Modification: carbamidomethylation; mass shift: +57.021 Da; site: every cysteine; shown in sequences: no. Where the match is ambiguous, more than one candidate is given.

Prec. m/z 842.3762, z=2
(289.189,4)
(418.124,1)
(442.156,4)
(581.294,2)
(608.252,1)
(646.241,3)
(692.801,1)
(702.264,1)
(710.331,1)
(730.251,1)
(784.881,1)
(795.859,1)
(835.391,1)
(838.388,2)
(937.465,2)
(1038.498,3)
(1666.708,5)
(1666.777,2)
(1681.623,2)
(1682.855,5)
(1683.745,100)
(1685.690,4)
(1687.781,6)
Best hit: PDNDGFTVQEEYAAK - probable, 90%
Modifications: none
Chemical formula: C73H106N18O28
Matched intensity: 79%
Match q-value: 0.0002
From protein: Uncharacterized protein (Amuc_1099, B2UR40)
Protein positions: 134-148
Protein's organism: Akkermansia muciniphila
Measured neutral mass: 1682.738 Da
Stretches of unproven order: P1-D4, G5-F6, E11-Y12, A13-K15
Fragment ions: y3 (289.189), b4 (442.156), y5 (581.294), b6 (646.241), y6 (710.331), y7 (838.388), y8 (937.465), y9 (1038.498), prec (1683.745)

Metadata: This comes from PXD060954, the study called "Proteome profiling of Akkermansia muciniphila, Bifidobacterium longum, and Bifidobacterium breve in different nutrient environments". Species sampled: Akkermansia muciniphila ATCC BAA-835. Experimental condition: strain: ATCC BAA-835; treatment: monoculture; medium: BHI base medium; material: cell pellet; time: 24 h. Enzymatic digestion was performed using trypsin. The experiment used timsTOF Pro as its mass spectrometer.